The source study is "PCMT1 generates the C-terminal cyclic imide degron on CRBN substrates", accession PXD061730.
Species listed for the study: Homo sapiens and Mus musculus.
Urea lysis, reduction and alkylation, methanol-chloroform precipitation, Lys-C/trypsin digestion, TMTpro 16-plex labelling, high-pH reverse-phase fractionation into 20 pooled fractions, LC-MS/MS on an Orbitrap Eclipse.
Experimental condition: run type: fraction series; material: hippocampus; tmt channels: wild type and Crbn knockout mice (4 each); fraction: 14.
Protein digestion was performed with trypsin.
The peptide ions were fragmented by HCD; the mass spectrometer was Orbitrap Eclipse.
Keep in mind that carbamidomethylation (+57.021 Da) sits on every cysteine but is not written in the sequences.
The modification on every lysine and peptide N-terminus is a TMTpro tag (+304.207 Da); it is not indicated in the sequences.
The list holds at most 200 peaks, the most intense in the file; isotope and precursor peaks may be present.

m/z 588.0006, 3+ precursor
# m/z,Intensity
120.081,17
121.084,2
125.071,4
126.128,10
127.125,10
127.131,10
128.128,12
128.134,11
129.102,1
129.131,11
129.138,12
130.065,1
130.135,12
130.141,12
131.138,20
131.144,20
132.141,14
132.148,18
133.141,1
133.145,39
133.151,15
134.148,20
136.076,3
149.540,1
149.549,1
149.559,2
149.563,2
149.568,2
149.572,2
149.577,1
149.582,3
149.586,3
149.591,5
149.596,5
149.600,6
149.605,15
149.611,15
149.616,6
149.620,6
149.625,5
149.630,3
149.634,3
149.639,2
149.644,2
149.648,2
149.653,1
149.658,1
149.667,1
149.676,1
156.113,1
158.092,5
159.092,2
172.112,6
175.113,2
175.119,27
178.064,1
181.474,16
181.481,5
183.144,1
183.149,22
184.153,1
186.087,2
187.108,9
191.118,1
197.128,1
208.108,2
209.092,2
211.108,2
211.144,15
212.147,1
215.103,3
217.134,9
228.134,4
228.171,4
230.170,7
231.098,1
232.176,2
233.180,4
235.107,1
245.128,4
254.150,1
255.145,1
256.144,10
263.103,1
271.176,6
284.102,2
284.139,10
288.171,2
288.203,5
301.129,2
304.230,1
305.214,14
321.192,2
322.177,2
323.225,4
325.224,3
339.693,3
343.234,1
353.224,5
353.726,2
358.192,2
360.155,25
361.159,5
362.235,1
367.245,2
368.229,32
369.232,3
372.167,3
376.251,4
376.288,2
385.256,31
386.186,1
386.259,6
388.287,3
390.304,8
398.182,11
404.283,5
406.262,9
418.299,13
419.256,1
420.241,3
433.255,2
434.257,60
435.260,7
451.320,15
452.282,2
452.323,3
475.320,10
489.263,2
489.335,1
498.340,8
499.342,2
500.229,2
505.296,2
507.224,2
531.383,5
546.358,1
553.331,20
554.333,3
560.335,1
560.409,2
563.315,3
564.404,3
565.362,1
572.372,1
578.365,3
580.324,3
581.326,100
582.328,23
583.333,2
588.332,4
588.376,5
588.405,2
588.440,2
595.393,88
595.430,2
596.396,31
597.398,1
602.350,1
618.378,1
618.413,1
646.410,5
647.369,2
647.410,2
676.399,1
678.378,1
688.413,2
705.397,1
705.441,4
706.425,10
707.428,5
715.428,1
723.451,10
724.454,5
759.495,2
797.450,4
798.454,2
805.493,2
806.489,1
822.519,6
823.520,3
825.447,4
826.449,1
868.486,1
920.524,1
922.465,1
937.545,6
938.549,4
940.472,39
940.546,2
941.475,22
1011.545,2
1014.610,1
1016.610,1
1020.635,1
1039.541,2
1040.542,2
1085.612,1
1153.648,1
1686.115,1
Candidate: EFPFDVQPIPLR, 0.99
PTMs: only the fixed ones
Molecular formula: C78[13C]7H129N17[15N]2O21
Calculated monoisotopic mass: 1760.9786 Da
Error: +0.8 ppm
Share of listed intensity explained: 72%
Bond coverage: 11 of 11
Taxon: Mus musculus
Measured neutral mass: 1760.980 Da
Matched peaks: 120.08 -> F immonium; 121.08 -> F immonium isotope; 126.13 -> tag reporter; 127.13 -> tag reporter; 127.13 -> tag reporter; 128.13 -> tag reporter; 128.13 -> tag reporter; 129.13 -> tag reporter; 129.14 -> tag reporter; 130.14 -> tag reporter; 130.14 -> tag reporter; 131.14 -> tag reporter; 131.14 -> tag reporter; 132.14 -> tag reporter; 132.15 -> tag reporter; 133.14 -> tag reporter; 133.15 -> tag reporter; 133.15 -> tag reporter; 134.15 -> tag reporter; 158.09 -> y(1)-NH3; 175.12 -> y(1); 183.15 -> PI-CO internal; 184.15 -> PI-CO internal isotope; 187.11 -> DV-CO internal; 211.14 -> PI internal; 212.15 -> PI internal isotope; 215.10 -> DV internal; 217.13 -> FP-CO internal; 228.13 -> VQ internal; 235.11 -> FD-CO internal; 245.13 -> FP internal; 263.10 -> FD internal; 271.18 -> y(2)-NH3; 288.20 -> y(2); 305.21 -> cleaved tag; 360.16 -> PFD internal; 361.16 -> PFD internal isotope; 367.25 -> y(3)-H2O; 368.23 -> y(3)-NH3; 369.23 -> y(3)-NH3 isotope; 385.26 -> y(3); 386.26 -> y(3) isotope; 406.26 -> a(1); 434.26 -> b(1); 435.26 -> b(1) isotope; 498.34 -> y(4); 499.34 -> y(4) isotope; 507.22 -> FPFD internal; 553.33 -> a(2); 554.33 -> a(2) isotope; 563.32 -> b(2)-H2O; 578.37 -> y(5)-NH3; 581.33 -> b(2); 582.33 -> b(2) isotope; 583.33 -> b(2) 2nd isotope; 595.39 -> y(5); 596.40 -> y(5) isotope; 597.40 -> y(5) 2nd isotope; 678.38 -> b(3); 706.43 -> y(6)-NH3; 707.43 -> y(6)-NH3 isotope; 723.45 -> y(6); 724.45 -> y(6) isotope; 797.45 -> a(4); 798.45 -> a(4) isotope; 805.49 -> y(7)-NH3; 806.49 -> y(7)-NH3 isotope; 822.52 -> y(7); 823.52 -> y(7) isotope; 825.45 -> b(4); 826.45 -> b(4) isotope; 920.52 -> y(8)-NH3; 922.47 -> b(5)-H2O; 937.55 -> y(8); 938.55 -> y(8) isotope; 940.47 -> b(5); 941.48 -> b(5) isotope; 1011.55 -> a(6); 1039.54 -> b(6); 1040.54 -> b(6) isotope